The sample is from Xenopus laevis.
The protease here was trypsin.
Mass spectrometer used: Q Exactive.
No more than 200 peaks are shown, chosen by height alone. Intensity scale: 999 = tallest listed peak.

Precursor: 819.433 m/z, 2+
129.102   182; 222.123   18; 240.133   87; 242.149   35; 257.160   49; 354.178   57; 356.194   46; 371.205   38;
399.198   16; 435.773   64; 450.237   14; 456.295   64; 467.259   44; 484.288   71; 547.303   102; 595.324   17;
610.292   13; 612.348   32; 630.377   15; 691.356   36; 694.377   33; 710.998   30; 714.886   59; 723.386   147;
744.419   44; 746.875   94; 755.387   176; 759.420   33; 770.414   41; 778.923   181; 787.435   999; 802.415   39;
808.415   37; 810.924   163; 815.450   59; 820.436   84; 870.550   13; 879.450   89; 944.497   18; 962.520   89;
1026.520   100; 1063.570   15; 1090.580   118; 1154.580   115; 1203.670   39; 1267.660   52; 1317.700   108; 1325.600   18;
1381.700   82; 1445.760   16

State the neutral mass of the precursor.
1636.851 Da, the result of (m/z minus 1.00728) times 2.

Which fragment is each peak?
547.30 is y4, 694.38 is y5 +F, 808.42 is y6 +N, 879.45 is y7 +A, 1026.52 is y8 +F, 1154.58 is y9 +Q, 1267.66 is y10 +I, 1381.70 is y11 +N, 691.36 is y11^2, 755.39 is y12^2 +Q, 257.16 is b2 +KQ, 371.21 is b3 +N, 484.29 is b4 +I, 612.35 is b5 +Q, 759.42 is b6 +F, 944.50 is b8 +AN, 129.10 is y1-H2O, 630.38 is y5-CH4SO, 744.42 is y6-CH4SO, 815.45 is y7-CH4SO, 962.52 is y8-CH4SO, 1090.58 is y9-CH4SO, 1203.67 is y10-CH4SO, 1317.70 is y11-CH4SO, 1445.76 is y12-CH4SO, 723.39 is y12-CH4SO^2, 746.88 is y12-NH3^2, 240.13 is b2-NH3, 354.18 is b3-NH3, 467.26 is b4-NH3, 595.32 is b5-NH3, 456.30 is a4, 787.44 is parent-CH4SO^2, 810.92 is parent-NH3^2, 356.19 is int(QNI)

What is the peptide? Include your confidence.
1) KQNIQFANFPM(+15.99)RK [almost certain]